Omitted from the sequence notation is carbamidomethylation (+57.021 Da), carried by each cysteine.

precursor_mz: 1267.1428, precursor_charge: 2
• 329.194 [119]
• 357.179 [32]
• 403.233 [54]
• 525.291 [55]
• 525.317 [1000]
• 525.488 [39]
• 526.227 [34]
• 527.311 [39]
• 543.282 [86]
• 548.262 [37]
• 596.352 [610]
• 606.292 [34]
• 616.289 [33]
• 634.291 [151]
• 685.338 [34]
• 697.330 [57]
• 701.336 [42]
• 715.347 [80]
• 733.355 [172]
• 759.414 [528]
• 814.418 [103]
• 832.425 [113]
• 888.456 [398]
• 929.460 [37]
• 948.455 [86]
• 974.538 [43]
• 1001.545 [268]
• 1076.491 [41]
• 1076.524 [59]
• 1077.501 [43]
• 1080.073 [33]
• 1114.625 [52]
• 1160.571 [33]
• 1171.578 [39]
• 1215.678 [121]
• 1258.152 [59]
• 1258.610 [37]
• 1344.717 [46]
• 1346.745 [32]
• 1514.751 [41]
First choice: SSLSCVVVDELETLLEYAPVGPR
Assignment confidence: almost certain, 99%
PTMs: only the fixed ones | Calculated monoisotopic mass: 2532.2782 Da | Bonds covered: 14 of 22 | Precursor neutral mass: 2532.271 Da | Stretches of unproven order: S1-S4, C5-V6, D9-E10, P19-V20, G21-R23
What each peak is:
• 329.194 [119] "y3"
• 357.179 [32] "b4-H2O"
• 403.233 [54] "n/a"
• 525.291 [55] "n/a"
• 525.317 [1000] "y5"
• 525.488 [39] "n/a"
• 526.227 [34] "n/a"
• 527.311 [39] "n/a"
• 543.282 [86] "n/a"
• 548.262 [37] "n/a"
• 596.352 [610] "y6"
• 606.292 [34] "a6"
• 616.289 [33] "n/a"
• 634.291 [151] "b6"
• 685.338 [34] "n/a"
• 697.330 [57] "n/a"
• 701.336 [42] "n/a"
• 715.347 [80] "b7-H2O"
• 733.355 [172] "b7"
• 759.414 [528] "y7"
• 814.418 [103] "b8-H2O"
• 832.425 [113] "b8"
• 888.456 [398] "y8"
• 929.460 [37] "n/a"
• 948.455 [86] "n/a"
• 974.538 [43] "n/a"
• 1001.545 [268] "y9"
• 1076.491 [41] "b10"
• 1076.524 [59] "n/a"
• 1077.501 [43] "b10 M+1"
• 1080.073 [33] "y19++"
• 1114.625 [52] "y10"
• 1160.571 [33] "n/a"
• 1171.578 [39] "b11-H2O"
• 1215.678 [121] "y11"
• 1258.152 [59] "precursor-H2O++"
• 1258.610 [37] "n/a"
• 1344.717 [46] "y12"
• 1346.745 [32] "n/a"
• 1514.751 [41] "b14-H2O"

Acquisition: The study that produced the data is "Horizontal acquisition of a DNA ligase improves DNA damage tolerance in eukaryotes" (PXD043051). Taxon: Adineta vaga. Conditions of this sample: material: whole animal soluble protein extract. The digesting enzyme was trypsin. Mass spectrometer used: timsTOF Pro.